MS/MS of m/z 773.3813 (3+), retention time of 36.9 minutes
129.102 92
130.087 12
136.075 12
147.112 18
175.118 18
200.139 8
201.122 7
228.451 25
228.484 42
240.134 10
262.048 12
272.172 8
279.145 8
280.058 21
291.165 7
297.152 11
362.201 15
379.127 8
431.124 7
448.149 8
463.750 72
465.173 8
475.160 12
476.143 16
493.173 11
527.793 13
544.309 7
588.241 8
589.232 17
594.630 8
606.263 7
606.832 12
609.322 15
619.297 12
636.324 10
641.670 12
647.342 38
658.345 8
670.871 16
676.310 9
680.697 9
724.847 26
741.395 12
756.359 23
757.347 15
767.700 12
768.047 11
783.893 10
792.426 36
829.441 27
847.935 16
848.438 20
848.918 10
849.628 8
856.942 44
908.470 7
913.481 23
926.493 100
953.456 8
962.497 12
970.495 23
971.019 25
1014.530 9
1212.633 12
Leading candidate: QC[Trioxidation]VNLENEKGTKPPLQEAGSK - 90%
PTMs: trioxidation on C2; Elemental formula: C95H160N28O37S; Theoretical neutral mass: 2317.1220 Da; Backbone bonds with an ion: 14 of 20; Protein: Zinc finger and SCAN domain-containing protein 21 (ZSCAN21, Q9Y5A6); Measured neutral mass: 2317.122 Da; Order not shown by the fragments: Q1-C2, N7-E8, G10-T11, P14-L15, Q16-E17, G19-S20
Annotated peaks: y9 926.49, y1-H2O 129.10, y9²⁺ 463.75, y16²⁺ 856.94, y18³⁺ 647.34, y15²⁺ 792.43, y8 829.44, y17²⁺ 913.48, y18²⁺ 970.50, b2 280.06, y16-NH3²⁺ 848.44, y1 147.11, b5-NH3 589.23, b4-NH3 476.14, y16-H2O²⁺ 847.94, y13²⁺ 670.87, y4 362.20, y10²⁺ 527.79, y1-NH3 130.09, b2-H2O 262.05, precursor-NH3³⁺ 767.70, y6 619.30, b4-H2O 475.16, y12²⁺ 606.83, b4 493.17, b3 379.13, a4 465.17, b5-H2O 588.24, y3 291.17, y9-H2O 908.47, b5 606.26

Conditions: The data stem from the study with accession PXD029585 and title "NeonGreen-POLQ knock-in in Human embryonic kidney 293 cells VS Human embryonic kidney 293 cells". Organism(s): Homo sapiens. Sample details: strain: HEK-293T; material: nuclear extract; extract: mNeonGreen-Trap immunoprecipitation. Digestion: trypsin. Fragment spectra were generated by HCD and measured on Orbitrap Exploris 480.